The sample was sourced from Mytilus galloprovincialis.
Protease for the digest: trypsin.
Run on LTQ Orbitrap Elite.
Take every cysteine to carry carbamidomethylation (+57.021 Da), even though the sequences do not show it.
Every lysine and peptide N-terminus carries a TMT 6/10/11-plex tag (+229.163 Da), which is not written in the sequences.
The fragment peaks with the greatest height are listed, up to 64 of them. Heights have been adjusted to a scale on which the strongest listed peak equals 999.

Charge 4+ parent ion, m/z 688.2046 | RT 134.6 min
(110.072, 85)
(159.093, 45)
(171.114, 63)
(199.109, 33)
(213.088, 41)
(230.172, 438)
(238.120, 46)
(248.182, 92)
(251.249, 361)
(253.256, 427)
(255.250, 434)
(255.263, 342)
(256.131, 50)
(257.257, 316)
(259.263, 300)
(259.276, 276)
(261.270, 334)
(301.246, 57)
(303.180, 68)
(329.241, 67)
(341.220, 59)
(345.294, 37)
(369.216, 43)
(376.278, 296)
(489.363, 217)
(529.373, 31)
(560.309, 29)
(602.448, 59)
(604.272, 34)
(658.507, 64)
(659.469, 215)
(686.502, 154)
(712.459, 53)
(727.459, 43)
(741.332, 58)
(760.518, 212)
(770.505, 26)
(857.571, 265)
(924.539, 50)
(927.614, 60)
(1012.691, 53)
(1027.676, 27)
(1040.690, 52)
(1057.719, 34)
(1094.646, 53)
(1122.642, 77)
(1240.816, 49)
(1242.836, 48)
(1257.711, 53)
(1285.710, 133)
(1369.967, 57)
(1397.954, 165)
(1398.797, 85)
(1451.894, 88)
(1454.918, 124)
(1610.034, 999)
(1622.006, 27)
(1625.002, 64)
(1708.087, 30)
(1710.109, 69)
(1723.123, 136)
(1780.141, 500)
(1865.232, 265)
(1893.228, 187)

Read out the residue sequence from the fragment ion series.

For the precursor at m/z 688.2046 in charge state 4+, the neutral mass is 2748.789 Da.

We read the y series from the C-terminus, starting from water plus a proton (19.018):
y1 376.278: +357.260 = K(+229.16)
y2 489.363: +113.085 = L/I
y3 602.448: +113.085 = L/I
y4 659.469: +57.021 = G
y5 760.518: +101.049 = T
y6 857.571: +97.053 = P
y8 1027.676: +170.105 = maybe A + V, or G + L/I; order not shown
y 1710.109: +682.433 = an unassigned stretch
How far from the last y ion to MH+? 1039.69 = an unassigned stretch

The b series is read from the N-terminus and starts from a proton (1.007):
b1 329.241: +328.234 = V with the terminal +229.16
b2 686.502: +357.261 = K(+229.16)
b 927.614: +241.112 = an unassigned stretch
b 1040.690: +113.076 = L/I
b 1397.954: +357.264 = K(+229.16)
b 1610.034: +212.080 = maybe D + P; order not shown
b 1723.123: +113.089 = L/I
b 1780.141: +57.018 = G
b 1893.228: +113.087 = L/I

Sequence with mass gaps: VK[gap 241.112]LK[gap 212.080]LGLPTGLLK. Mass does not tell L from I, so L stands for either.

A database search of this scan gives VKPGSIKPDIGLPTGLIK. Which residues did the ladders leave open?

Gap 241.112 -> PGS (241.106)
Gap 212.080 -> PD (212.080)
Whole peptide: calculated 2748.765 Da, measured 2748.789.

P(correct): 99%
Marked peaks: 376.278 [y1], 489.363 [y2], 602.448 [y3], 659.469 [y4], 760.518 [y5], 857.571 [y6], 1027.676 [y8], 1710.109 [y12], 329.241 [b1], 686.502 [b2], 927.614 [b5], 1040.690 [b6], 1397.954 [b7], 1610.034 [b9], 1723.123 [b10], 1780.141 [b11], 1893.228 [b12], 301.246 [a1], 658.507 [a2], 1369.967 [a7], 1865.232 [a12], 171.114 [int IG], 199.109 [int PT], 213.088 [int PD], 238.120 [int PTG-H2O], 256.131 [int PTG], 369.216 [int GLPT], 712.459 [int PGSIK], 230.172 [tag ion]